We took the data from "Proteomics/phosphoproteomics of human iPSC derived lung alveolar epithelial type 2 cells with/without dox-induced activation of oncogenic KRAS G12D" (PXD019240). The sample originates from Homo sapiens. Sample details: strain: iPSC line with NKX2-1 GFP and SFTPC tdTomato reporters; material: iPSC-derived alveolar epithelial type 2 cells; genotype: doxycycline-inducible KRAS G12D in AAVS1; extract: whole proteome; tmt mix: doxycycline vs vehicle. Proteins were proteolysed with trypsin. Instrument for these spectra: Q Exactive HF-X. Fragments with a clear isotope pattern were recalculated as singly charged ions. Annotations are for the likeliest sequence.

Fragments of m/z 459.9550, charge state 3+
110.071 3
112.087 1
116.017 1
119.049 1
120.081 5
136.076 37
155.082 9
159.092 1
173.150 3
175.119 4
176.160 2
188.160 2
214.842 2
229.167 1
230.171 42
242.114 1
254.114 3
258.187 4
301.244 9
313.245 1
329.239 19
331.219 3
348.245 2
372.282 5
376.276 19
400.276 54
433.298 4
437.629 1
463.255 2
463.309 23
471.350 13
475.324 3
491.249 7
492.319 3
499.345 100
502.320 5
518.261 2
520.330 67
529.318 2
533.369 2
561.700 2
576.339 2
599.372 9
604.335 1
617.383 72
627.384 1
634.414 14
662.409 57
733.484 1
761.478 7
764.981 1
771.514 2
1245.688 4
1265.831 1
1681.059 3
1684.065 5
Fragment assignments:
376.276,y1
463.309,y2
520.330,y3
617.383,y4
329.239,b1
400.276,b2
499.345,b3
662.409,b4
761.478,b5
502.320,y3-18
599.372,y4-18
301.244,a1
372.282,a2
471.350,a3
634.414,a4
733.484,a5
155.082,PG internal
242.114,PGS internal
136.076,Imm-Y
230.171,cleaved tag
Shortlist:
#1 [TMT6plex]-VAVYVPGSK[TMT6plex] | 0.99
Chemical formula: C59[13C]8H110N12[15N]2O16 | Calculated monoisotopic mass: 1376.8433 Da | Error: -0.1 ppm | Protein match: Eukaryotic translation initiation factor 2A (EIF2A, Q9BY44) | Location: 184-192 | Protein's organism: Homo sapiens